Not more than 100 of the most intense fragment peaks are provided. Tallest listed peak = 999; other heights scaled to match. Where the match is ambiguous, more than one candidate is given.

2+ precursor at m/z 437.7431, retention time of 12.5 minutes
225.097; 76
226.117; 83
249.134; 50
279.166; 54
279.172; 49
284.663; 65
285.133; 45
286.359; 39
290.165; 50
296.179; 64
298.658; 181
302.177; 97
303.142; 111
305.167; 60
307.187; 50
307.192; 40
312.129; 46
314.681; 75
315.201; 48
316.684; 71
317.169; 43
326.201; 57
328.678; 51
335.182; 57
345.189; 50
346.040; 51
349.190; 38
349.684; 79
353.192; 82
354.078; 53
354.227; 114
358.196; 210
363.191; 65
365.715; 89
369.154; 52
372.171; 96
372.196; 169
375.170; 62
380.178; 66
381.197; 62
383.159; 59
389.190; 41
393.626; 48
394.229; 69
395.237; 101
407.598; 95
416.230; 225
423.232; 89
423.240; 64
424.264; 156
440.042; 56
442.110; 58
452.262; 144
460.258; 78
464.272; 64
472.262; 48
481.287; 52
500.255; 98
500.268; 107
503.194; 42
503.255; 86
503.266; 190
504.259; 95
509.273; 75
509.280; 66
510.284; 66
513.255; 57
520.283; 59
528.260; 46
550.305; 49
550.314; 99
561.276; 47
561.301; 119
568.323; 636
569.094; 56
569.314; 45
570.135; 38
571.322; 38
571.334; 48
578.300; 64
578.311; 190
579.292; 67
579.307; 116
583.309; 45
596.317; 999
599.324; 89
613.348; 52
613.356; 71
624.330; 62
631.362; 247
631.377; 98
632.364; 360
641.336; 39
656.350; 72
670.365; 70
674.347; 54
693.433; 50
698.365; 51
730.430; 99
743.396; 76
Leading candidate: SGVKSHFL (secure)
Precursor mass error: +0.9 ppm; Taxon: Mus musculus; Residues whose order the peaks leave open: none
Labelled peaks: 596.317 -> b6+ | 568.323 -> a6+ | 631.362 -> y5+ | 416.230 -> y3+ | 503.266 -> y4+ | 298.658 -> b6++ | 372.196 -> b7++ | 452.262 -> internal VKSH | 500.268 -> internal KSHF | 730.430 -> y6+ | 372.171 -> internal SHF | 365.715 -> y6++ | 226.117 -> b3-H2O+ | 353.192 -> internal KSH | 743.396 -> b7+ | 394.229 -> y7++ | 579.292 -> b6-NH3+ | 363.191 -> b7-H2O++ | 578.300 -> b6-H2O+ | 335.182 -> internal KSH-H2O | 613.348 -> y5-H2O+ | 279.172 -> y2+

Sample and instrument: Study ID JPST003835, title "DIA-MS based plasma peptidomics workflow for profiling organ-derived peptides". The sample under study is from Mus musculus. The study builds a DIA-MS peptidomics workflow for mouse plasma, using organ-derived peptides to make empirical spectral libraries. Peptide extracts from plasma and eleven organs were acquired by DDA and DIA, used to build libraries, and then applied to plasma DIA data. Endogenous peptide extraction from mouse plasma (6 µL equivalent) and organs (400 µg equivalent); timsTOF HT LC-MS with DDA and DIA acquisition; some liver DDA runs compare precursor charge ranges 1-5 and 2-5. Sample conditions: material: plasma; extract: endogenous peptide extract. No protease digestion was performed before the peptides were measured. The peptides were measured on timsTOF HT.